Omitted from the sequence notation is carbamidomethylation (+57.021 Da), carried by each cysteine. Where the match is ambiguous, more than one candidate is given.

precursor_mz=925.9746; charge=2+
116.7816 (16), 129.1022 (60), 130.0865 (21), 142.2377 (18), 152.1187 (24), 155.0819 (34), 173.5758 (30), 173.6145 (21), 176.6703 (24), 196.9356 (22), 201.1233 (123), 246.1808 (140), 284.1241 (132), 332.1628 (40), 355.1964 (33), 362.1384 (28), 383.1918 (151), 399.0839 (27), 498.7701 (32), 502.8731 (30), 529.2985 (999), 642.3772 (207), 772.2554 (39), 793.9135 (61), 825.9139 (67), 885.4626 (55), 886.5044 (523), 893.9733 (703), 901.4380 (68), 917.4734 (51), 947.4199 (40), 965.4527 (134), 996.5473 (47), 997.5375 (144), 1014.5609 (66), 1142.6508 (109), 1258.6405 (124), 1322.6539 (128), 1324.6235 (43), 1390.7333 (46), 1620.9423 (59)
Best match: SLMETM(ox)KQPFLPGEVK
Certainty: 99%
Monoisotopic mass: 1849.9318 Da
Bond coverage: 9 of 15
Precursor neutral mass: 1849.935 Da
Residues the ladder does not order: S1-L2, T5-M6, P9-F10, P12-E14, V15-K16
Peaks accounted for: 246.18 is y2, 529.30 is y5, 642.38 is y6, 886.50 is y8, 1014.56 is y9, 1142.65 is y10, 1390.73 is y12, 825.91 is y14^2, 201.12 is b2, 332.16 is b3, 965.45 is b8, 1322.65 is b11, 129.10 is y1-18, 130.09 is y1-17, 996.55 is y9-18, 997.54 is y9-17, 793.91 is y14-64^2, 901.44 is b8-64, 947.42 is b8-18, 1258.64 is b11-64, 893.97 is prec-64^2, 155.08 is internal PG, 284.12 is internal PGE, 362.14 is internal MET, 383.19 is internal PGEV

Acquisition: The sample under study is from Homo sapiens. Protease for the digest: trypsin. Fragmentation type: HCD.